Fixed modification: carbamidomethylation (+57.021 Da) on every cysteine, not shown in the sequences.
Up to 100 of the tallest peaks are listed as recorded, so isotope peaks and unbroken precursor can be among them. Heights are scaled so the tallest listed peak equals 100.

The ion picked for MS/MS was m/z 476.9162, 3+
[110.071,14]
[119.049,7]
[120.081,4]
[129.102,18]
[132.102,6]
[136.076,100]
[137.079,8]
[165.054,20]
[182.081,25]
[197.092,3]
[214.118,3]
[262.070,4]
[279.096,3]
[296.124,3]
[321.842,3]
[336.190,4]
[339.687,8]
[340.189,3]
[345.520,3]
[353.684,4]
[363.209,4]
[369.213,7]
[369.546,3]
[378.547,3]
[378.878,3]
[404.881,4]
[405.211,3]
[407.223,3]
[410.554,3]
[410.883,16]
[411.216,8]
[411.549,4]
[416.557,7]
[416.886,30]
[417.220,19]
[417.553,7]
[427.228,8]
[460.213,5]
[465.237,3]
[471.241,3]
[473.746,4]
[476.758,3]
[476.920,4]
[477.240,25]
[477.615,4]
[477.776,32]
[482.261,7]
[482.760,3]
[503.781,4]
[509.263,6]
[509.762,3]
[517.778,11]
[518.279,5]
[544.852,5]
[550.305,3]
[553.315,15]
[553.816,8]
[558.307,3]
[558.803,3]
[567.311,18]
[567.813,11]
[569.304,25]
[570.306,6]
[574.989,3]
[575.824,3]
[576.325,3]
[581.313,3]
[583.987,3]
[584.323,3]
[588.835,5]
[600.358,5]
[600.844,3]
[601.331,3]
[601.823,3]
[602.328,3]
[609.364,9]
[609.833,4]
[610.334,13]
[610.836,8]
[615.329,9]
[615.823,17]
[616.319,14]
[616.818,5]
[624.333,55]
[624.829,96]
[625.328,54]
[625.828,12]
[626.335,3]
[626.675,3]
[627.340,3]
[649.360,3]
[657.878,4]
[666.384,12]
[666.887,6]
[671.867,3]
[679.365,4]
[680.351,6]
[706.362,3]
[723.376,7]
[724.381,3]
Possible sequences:
1. SPRLDHTRAVNY	99%
Molecular formula: C61H97N21O19
Theoretical neutral mass: 1427.7270 Da
Error: -0.1 ppm
Bond coverage: 6 of 11
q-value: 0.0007
Protein: Clathrin heavy chain 1 (CLTC, Q00610)
Observed mass: 1427.727 Da
Order taken from the database: S1-D5, T7-R8
Ion assignments: y1 (182.08) | y2 (296.12) | y6 (723.38) | b5 (569.30) | b6 (706.36) | b6^2 (353.68) | b8^2 (482.26) | b9^2 (517.78) | b10^2 (567.31) | b11^2 (624.33) | y2-NH3 (279.10) | b8-NH3^2 (473.75) | b9-NH3^2 (509.26) | b10-H2O^2 (558.31) | b11-H2O^2 (615.33) | b11-NH3^2 (615.82) | precursor-NH3^3 (471.24) | internal VN (214.12) | immonium H (110.07) | immonium Y (136.08) | immonium Y+i (137.08) | b8^2+i (482.76) | b9-NH3^2+i (509.76) | b9^2+i (518.28) | b10-H2O^2+i (558.80) | b10^2+i (567.81) | b5+i (570.31) | b11-NH3^2+i (616.32) | b11-NH3^2+2i (616.82) | y6+i (724.38)

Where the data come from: Species: Homo sapiens. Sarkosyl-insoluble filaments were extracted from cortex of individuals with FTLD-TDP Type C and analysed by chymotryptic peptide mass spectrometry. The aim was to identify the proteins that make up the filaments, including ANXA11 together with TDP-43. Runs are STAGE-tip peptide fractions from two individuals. Conditions of this sample: material: prefrontal cortex, sarkosyl-insoluble filament extract; clinical group: FTLD-TDP type C; extract: sarkosyl-insoluble, chymotrypsin digest; fraction: 3. Cleavage enzyme: chymotrypsin. Instrument used: Q Exactive Plus. Fragmentation used: HCD.